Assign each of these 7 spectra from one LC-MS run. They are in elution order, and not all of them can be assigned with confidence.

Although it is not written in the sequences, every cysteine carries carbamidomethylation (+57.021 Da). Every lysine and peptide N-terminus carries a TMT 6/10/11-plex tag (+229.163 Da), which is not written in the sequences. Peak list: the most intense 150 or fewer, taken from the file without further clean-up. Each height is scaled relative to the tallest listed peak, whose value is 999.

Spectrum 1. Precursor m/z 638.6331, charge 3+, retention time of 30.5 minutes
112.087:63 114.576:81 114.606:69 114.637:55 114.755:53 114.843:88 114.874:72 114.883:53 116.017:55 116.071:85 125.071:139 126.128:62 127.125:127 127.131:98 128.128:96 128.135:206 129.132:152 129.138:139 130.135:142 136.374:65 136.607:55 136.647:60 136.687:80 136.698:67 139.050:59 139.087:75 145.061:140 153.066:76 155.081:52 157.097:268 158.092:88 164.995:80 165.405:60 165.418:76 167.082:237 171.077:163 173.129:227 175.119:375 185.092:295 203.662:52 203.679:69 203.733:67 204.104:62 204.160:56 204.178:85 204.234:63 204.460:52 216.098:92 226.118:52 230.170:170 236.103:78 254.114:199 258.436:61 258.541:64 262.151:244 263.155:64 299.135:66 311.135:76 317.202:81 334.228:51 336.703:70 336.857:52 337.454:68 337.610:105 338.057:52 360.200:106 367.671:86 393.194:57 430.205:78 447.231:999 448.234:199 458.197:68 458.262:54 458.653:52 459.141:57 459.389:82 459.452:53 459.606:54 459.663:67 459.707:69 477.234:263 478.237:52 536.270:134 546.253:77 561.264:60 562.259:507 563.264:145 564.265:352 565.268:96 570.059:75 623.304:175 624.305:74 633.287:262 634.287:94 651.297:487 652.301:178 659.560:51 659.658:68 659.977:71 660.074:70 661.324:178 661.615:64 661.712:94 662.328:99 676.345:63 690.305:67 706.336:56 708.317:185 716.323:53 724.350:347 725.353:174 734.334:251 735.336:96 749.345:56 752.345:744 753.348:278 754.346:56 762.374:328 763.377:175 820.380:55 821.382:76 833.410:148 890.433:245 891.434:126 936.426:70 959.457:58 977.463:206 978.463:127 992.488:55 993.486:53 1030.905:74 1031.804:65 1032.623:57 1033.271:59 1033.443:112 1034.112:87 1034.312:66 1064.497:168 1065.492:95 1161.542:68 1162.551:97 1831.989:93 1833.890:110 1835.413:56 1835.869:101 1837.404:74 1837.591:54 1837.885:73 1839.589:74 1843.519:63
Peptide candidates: none found
Observed mass: 1912.877 Da

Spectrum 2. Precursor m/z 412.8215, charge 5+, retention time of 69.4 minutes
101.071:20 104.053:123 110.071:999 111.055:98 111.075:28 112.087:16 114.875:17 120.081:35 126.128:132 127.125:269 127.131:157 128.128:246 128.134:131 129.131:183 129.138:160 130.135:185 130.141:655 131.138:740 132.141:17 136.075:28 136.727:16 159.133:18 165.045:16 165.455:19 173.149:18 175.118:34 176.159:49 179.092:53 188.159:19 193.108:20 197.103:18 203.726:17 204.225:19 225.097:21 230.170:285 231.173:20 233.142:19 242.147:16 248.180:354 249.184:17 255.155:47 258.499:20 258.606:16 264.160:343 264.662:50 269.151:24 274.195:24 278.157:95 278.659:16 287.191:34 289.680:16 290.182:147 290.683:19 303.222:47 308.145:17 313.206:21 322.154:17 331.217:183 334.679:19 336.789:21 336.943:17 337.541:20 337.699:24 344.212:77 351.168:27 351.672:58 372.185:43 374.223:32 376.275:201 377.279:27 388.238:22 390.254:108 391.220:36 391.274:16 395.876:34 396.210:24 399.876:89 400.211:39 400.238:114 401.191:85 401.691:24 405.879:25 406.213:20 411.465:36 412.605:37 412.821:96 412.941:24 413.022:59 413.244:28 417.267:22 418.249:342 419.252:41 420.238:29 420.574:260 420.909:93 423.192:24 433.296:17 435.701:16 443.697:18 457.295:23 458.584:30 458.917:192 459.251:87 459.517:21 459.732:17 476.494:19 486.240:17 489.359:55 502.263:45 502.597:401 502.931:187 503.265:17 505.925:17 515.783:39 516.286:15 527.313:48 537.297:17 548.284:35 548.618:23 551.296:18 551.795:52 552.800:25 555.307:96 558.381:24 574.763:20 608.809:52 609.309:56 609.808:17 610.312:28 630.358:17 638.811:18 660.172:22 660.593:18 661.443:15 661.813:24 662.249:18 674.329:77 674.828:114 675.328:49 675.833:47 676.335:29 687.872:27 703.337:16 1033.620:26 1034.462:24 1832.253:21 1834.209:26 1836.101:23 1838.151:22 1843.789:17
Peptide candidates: no reliable match
Observed mass: 2059.071 Da

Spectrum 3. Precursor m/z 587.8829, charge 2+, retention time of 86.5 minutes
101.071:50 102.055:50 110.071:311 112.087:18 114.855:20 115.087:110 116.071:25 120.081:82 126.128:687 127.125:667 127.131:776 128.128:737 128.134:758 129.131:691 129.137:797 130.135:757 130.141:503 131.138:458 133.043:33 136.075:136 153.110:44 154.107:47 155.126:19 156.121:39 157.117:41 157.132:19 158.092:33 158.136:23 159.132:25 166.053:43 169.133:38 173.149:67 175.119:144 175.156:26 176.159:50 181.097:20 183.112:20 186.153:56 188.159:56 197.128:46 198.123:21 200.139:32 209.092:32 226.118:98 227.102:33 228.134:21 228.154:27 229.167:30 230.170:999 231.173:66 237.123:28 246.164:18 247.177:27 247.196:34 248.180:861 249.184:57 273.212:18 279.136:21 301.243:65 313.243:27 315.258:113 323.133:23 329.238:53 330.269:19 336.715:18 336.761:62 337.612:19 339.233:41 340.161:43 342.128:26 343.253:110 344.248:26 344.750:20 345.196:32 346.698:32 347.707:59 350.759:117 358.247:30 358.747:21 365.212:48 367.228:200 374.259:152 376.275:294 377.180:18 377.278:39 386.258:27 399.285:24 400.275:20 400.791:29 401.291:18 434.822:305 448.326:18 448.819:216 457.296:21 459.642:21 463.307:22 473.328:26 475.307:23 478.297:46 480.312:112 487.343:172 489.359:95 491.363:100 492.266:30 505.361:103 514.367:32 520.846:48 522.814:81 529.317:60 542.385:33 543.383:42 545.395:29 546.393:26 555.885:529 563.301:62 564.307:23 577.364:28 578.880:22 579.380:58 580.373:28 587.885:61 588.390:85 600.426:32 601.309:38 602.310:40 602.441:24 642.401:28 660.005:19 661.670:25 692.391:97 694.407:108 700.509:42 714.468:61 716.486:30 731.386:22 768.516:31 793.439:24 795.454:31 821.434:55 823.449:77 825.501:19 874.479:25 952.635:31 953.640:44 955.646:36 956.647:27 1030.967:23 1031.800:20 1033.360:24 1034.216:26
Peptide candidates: none found
Observed mass: 1173.751 Da

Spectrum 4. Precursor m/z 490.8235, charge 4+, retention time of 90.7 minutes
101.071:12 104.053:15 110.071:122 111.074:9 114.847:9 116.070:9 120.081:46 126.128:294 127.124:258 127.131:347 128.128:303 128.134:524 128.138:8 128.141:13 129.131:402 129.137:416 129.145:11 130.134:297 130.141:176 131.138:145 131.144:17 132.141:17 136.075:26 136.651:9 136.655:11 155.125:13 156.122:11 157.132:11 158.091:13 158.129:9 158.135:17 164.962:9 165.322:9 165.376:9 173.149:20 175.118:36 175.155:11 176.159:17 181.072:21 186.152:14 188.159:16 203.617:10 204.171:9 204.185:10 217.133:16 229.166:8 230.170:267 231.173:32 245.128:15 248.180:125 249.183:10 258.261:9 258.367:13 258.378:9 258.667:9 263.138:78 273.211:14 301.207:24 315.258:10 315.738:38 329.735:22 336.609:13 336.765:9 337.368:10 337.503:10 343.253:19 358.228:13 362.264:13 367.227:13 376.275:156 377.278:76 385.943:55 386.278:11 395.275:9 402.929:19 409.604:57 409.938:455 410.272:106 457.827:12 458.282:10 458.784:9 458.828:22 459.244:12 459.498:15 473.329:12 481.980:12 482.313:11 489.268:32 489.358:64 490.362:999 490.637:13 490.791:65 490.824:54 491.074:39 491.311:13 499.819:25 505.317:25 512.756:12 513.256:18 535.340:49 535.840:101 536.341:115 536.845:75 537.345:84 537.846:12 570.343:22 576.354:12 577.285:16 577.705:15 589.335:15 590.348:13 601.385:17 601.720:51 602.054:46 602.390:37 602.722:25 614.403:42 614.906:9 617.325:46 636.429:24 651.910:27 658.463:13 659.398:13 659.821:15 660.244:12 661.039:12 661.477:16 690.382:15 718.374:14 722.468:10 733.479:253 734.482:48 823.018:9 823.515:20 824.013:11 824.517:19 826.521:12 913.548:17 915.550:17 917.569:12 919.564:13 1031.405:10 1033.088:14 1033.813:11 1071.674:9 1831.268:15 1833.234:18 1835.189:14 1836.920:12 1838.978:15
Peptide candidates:
#1 AKPKDPFLK (0.75)
Observed mass: 1959.265 Da
Explained peaks: reporter at 128.13, b5+++ at 409.94, reporter at 129.14, reporter at 129.13, reporter at 127.13, reporter at 128.13, reporter at 130.13, reporter at 126.13, tag ion at 230.17, reporter at 127.12, y4 at 733.48, reporter at 130.14, y1 at 376.28, reporter at 131.14, b5+++ M+1 at 410.27, y1 M+1 at 377.28, p++++ at 490.82, y4 M+1 at 734.48, Imm-F at 120.08, b5++ at 614.40, p++++ M+1 at 491.07, tag ion M+1 at 231.17, y7++ at 651.91, y3 at 636.43, b1 at 301.21, b2++ at 329.74, internal PKD at 570.34, reporter M+1 at 132.14, reporter at 131.14, a1 at 273.21, reporter at 128.14, b2 at 658.46, reporter at 129.15, b5++ M+1 at 614.91, reporter at 128.14

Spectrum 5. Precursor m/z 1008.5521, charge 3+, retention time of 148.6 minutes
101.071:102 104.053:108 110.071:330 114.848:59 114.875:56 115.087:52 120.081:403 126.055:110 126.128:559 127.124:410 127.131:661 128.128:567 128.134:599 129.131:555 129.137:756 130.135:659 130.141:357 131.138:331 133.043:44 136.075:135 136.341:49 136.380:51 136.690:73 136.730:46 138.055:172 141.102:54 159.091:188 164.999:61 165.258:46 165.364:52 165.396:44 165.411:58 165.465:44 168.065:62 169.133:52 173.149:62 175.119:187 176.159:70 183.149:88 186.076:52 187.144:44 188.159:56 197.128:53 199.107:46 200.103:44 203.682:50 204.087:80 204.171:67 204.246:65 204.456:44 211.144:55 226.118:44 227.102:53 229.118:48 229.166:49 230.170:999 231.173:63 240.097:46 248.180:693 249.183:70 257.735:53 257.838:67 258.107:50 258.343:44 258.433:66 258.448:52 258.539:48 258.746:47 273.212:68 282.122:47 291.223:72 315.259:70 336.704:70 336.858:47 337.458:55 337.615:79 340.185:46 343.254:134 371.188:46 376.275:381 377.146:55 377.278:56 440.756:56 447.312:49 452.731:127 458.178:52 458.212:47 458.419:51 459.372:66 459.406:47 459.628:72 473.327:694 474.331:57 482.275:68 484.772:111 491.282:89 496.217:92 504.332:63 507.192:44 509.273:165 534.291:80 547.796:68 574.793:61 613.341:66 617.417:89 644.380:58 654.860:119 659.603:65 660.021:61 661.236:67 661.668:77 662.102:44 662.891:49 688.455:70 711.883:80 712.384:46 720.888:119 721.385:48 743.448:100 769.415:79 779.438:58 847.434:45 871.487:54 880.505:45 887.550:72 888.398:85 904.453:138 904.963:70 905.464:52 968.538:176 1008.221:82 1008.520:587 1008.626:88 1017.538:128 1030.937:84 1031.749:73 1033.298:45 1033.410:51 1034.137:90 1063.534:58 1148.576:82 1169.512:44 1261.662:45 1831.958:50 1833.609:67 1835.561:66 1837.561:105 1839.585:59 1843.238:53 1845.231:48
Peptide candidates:
#1 LTEAVHTMLTNPLEYLPPWDPK (0.90)
Mods: only the fixed ones
Calculated mass: 3022.6244 Da
Source protein: Dermatan-sulfate epimerase (Dse, Q8BLI4)
Observed mass: 3022.634 Da
Explained peaks: tag ion at 230.17, reporter at 129.14, y2 at 473.33, reporter at 127.13, reporter at 130.14, reporter at 128.13, reporter at 128.13, reporter at 126.13, reporter at 129.13, reporter at 127.12, y1 at 376.28, reporter at 130.14, reporter at 131.14, Imm-H at 110.07, Imm-W at 159.09, y6 at 968.54, Imm-Y at 136.08, b1 at 343.25, b10-H2O++ at 654.86, b11++ at 720.89, y6++ at 484.77, Imm-M at 104.05, b5 at 743.45, internal PPWD at 496.22, b7++ at 491.28, b11-H2O++ at 711.88, b12++ at 769.42, a1 at 315.26, b8-H2O++ at 547.80, b7-H2O++ at 482.28, b9++ at 613.34, tag ion M+1 at 231.17, b4 at 644.38, y2 M+1 at 474.33, b6++ at 440.76, y1 M+1 at 377.28, y5 at 871.49, b11++ M+1 at 721.39, b11-H2O++ M+1 at 712.38, internal PLE at 340.19, b6 at 880.51

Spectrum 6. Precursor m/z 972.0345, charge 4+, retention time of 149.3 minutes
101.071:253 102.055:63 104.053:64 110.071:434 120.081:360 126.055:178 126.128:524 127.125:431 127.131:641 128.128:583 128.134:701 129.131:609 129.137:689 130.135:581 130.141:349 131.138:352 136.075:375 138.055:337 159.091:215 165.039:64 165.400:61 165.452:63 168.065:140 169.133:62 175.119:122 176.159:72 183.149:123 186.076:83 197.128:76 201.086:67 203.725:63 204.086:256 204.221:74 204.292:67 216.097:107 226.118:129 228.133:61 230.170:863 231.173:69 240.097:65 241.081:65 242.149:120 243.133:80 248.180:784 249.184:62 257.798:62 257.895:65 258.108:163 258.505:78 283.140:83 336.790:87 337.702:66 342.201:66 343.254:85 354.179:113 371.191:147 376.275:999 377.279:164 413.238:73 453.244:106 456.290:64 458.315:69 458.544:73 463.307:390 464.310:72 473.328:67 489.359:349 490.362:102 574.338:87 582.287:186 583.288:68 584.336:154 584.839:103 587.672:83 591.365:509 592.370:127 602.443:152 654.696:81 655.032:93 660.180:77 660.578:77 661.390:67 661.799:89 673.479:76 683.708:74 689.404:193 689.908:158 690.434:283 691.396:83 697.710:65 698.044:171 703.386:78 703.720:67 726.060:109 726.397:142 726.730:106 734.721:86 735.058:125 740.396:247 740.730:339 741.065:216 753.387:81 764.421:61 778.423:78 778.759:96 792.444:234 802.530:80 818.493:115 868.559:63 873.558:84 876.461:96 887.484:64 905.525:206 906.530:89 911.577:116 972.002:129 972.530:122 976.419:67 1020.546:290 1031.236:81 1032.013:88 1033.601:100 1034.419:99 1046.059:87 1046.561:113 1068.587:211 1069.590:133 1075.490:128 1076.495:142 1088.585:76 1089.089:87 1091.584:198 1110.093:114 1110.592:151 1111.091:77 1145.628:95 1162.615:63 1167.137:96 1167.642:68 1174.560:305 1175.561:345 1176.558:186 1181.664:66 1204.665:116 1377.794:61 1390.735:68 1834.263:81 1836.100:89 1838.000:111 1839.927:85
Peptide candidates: no peptide assigned
Observed mass: 3884.109 Da

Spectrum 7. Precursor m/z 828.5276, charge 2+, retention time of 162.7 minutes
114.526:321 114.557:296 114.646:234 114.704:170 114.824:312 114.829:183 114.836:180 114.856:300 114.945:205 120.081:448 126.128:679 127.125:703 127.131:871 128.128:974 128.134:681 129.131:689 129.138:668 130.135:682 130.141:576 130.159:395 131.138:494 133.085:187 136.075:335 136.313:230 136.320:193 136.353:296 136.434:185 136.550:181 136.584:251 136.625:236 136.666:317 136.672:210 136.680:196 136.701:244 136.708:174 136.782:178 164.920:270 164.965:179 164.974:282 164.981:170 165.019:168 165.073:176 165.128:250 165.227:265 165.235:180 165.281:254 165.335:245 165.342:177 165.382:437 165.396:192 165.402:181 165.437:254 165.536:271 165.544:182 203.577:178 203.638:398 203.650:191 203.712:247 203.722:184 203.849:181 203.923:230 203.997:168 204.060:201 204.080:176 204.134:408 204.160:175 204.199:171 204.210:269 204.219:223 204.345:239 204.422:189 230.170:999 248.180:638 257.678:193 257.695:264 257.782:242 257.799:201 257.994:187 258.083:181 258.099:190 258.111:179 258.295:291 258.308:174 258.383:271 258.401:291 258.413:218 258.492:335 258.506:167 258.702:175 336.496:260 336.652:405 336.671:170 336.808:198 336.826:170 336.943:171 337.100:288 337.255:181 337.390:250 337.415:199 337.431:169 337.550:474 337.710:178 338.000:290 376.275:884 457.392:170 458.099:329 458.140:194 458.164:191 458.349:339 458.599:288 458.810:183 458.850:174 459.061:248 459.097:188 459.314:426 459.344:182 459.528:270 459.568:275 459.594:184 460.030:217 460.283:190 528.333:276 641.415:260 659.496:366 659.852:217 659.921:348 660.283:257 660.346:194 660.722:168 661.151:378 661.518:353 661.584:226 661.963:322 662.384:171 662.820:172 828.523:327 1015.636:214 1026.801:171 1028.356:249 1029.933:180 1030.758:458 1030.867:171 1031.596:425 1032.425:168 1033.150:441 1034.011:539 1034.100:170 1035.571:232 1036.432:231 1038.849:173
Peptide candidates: no confident match
Observed mass: 1655.041 Da

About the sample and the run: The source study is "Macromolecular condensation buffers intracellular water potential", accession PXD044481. Origin (species): Mus musculus. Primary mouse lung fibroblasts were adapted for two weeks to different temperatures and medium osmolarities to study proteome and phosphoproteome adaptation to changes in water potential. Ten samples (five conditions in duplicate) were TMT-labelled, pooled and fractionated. Lysis in urea, Lys-C/trypsin digestion, TMT10plex labelling, pooled, basic pH reverse-phase fractionation into 18 fractions, nanoLC-MS/MS on Q Exactive Plus, data-dependent acquisition. Conditions of this sample: material: primary lung fibroblasts; tmt channels: control, hypoosmotic, hyperosmotic, low temperature, high temperature (duplicates) mixed in one run. Digestion: trypsin. Precursors were fragmented using HCD.